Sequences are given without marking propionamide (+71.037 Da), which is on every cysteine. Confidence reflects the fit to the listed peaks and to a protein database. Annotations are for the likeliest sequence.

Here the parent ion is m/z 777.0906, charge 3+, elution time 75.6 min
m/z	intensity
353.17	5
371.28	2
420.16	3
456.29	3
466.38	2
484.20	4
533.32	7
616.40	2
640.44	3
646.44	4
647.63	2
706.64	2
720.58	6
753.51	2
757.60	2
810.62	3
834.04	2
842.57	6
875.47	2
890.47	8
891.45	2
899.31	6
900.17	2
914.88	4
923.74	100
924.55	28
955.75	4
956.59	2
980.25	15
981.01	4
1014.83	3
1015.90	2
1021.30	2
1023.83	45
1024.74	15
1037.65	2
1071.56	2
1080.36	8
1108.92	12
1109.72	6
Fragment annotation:
  353.17 b4-H2O
  371.28 b4
  420.16 y3
  466.38 b5-H2O
  484.20 b5
  533.32 y4
  640.44 y10²⁺
  646.44 y5
  647.63 y5 13C
  810.62 y13²⁺
  842.57 b15²⁺
  890.47 y7
  891.45 y7 13C
  899.31 b16²⁺
  923.74 y15²⁺
  955.75 b17²⁺
  980.25 y16²⁺
  1023.83 y17²⁺
  1080.36 y18²⁺
  1108.92 y19²⁺
Potential peptides:
- IGISLPENLLNKFDEIIMNR [99%]
Chemical formula: C104H173N27O31S
Theoretical neutral mass: 2328.2512 Da
Precursor error: -0.5 ppm
Share of listed intensity explained: 73%
Bonds covered: 11 of 19
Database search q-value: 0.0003
Measured neutral mass: 2328.250 Da
Order not shown by the fragments: P6-E7, N8-L10, N11-F13, D14-E15, M18-R20

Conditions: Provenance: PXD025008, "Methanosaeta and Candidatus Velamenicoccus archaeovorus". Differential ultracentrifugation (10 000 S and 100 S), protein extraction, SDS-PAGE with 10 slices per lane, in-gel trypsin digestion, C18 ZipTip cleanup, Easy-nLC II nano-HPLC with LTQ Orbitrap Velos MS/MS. Sample conditions: run type: fraction series; organism: Methanosaeta and Candidatus Velamenicoccus archaeovorus (enrichment culture); material: cells; medium: methanogenic medium with limonene as carbon source; fraction: gel slice 10. The proteins underwent trypsin digestion. Data were collected with CID fragmentation on LTQ Orbitrap Velos. Fragment tolerance: 0.5 m/z.